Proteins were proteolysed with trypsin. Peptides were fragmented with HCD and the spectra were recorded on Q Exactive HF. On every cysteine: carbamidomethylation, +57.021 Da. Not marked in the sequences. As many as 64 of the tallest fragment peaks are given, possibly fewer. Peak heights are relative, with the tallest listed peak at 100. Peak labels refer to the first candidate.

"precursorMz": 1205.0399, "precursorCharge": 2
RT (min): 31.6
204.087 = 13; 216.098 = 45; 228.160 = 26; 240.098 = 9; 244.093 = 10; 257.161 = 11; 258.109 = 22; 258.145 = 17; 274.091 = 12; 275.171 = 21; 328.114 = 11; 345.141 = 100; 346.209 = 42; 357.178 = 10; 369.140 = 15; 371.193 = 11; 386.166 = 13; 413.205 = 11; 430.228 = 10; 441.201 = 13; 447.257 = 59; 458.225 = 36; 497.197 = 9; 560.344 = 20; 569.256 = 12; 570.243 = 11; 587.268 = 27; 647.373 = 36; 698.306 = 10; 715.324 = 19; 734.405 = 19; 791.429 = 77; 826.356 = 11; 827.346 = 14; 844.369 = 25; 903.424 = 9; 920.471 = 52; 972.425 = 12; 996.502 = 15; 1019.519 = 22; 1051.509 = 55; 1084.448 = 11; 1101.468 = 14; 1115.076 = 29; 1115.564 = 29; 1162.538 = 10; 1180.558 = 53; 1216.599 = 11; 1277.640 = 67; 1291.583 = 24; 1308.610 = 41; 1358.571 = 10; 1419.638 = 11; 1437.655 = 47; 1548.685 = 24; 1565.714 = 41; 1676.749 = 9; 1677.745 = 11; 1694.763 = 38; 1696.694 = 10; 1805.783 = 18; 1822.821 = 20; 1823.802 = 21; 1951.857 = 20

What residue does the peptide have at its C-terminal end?
That is lysine (K).

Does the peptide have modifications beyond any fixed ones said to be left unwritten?
Nope.

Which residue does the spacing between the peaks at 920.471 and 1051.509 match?
For a gap of 131.038, the match is methionine (M), with residue mass 131.040.

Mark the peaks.
- 275.171: y2 +QK
- 346.209: y3 +A
- 447.257: y4 +T
- 560.344: y5 +L
- 647.373: y6 +S
- 734.405: y7 +S
- 791.429: y8 +G
- 920.471: y9 +E
- 1051.509: y10 +M
- 1180.558: y11 +E
- 1308.610: y12 +Q
- 1437.655: y13 +E
- 1565.714: y14 +Q
- 1694.763: y15 +E
- 1822.821: y16 +Q
- 1951.857: y17 +E
- 216.098: b2 +TN
- 345.141: b3 +E
- 458.225: b4 +L
- 587.268: b5 +E
- 715.324: b6 +Q
- 844.369: b7 +E
- 972.425: b8 +Q
- 1101.468: b9 +E
- 1358.571: b11 +QE
- 257.161: y2-H2O
- 258.145: y2-NH3
- 430.228: y4-NH3
- 1162.538: y11-H2O
- 1291.583: y12-NH3
- 1419.638: y13-H2O
- 1548.685: y14-NH3
- 1676.749: y15-H2O
- 1805.783: y16-NH3
- 328.114: b3-NH3
- 441.201: b4-NH3
- 569.256: b5-H2O
- 570.243: b5-NH3
- 698.306: b6-NH3
- 826.356: b7-H2O
- 827.346: b7-NH3
- 1084.448: b9-NH3
- 240.098: int(EQ-H2O)
- 244.093: int(NE)
- 258.109: int(EQ)
- 357.178: int(NEL)
- 371.193: int(LEQ)
- 386.166: int(QEQ)
- 1677.745: y15-H2O isotope

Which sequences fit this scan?
TNELEQEQEQEMEGSSLTAQK [confident]

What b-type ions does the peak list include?
b2, b3, b4, b5, b6, b7, b8, b9 and b11.

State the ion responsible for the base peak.
Peak m/z 345.141 -> b3: the first 3 residues (TNE), charge 1+.